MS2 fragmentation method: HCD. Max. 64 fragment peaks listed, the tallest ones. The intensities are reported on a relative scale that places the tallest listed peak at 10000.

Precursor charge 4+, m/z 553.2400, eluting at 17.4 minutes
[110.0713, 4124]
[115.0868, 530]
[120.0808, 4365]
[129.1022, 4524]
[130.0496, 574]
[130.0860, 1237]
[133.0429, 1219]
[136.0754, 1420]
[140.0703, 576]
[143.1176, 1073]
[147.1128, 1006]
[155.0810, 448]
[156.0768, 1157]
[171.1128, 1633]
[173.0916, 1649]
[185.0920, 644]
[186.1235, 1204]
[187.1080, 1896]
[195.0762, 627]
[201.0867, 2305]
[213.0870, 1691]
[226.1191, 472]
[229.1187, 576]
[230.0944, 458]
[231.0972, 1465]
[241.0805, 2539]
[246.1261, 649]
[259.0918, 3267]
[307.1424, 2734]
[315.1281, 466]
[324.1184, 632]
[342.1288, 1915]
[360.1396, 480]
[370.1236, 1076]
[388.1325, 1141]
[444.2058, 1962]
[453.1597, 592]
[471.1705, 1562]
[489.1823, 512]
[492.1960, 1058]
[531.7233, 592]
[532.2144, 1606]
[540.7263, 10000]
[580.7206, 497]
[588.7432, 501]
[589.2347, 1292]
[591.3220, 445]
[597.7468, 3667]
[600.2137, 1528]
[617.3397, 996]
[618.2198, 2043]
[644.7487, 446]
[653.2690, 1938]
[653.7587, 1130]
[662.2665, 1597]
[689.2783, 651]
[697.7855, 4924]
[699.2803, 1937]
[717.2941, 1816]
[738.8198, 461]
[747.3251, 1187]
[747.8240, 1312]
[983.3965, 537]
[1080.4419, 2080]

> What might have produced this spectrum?
ETEEEVVAENPC[Carbamidomethyl]QNHHC[Carbamidomethyl]K
Assignment confidence: 90%
Could also be: none close

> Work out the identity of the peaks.
147.1128 → y_1 +K
307.1424 → y_2 +C[Carbamidomethyl]
444.2058 → y_3 +H
983.3965 → y_7
492.1960 → y_7²⁺
1080.4419 → y_8 +P
540.7263 → y_8²⁺
597.7468 → y_9²⁺ +N
662.2665 → y_10²⁺ +E
697.7855 → y_11²⁺ +A
747.3251 → y_12²⁺ +V
231.0972 → b_2 +ET
360.1396 → b_3 +E
489.1823 → b_4 +E
618.2198 → b_5 +E
717.2941 → b_6 +V
129.1022 → y_1-H2O
130.0860 → y_1-NH3
532.2144 → y_8-NH3²⁺
589.2347 → y_9-NH3²⁺
653.2690 → y_10-H2O²⁺
653.7587 → y_10-NH3²⁺
689.2783 → y_11-NH3²⁺
213.0870 → b_2-H2O
342.1288 → b_3-H2O
471.1705 → b_4-H2O
600.2137 → b_5-H2O
699.2803 → b_6-H2O
143.1176 → VA-CO internal
171.1128 → VA internal
173.0916 → AE-CO internal
201.0867 → AE internal
229.1187 → EV internal
241.0805 → EE-H2O internal
259.0918 → EE internal
315.1281 → AEN internal
370.1236 → EEE-H2O internal
388.1325 → EEE internal
110.0713 → imm H
133.0429 → imm C(cam)
747.8240 → y_12²⁺+i

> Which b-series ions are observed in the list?
b2, b3, b4, b5 and b6.

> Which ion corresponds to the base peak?
The ion observed at m/z 540.7263 is y_8²⁺. It represents the last 8 residues (PCQNHHCK), charge 2+.

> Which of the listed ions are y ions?
y1, y2, y3, y7, y8, y9, y10, y11 and y12.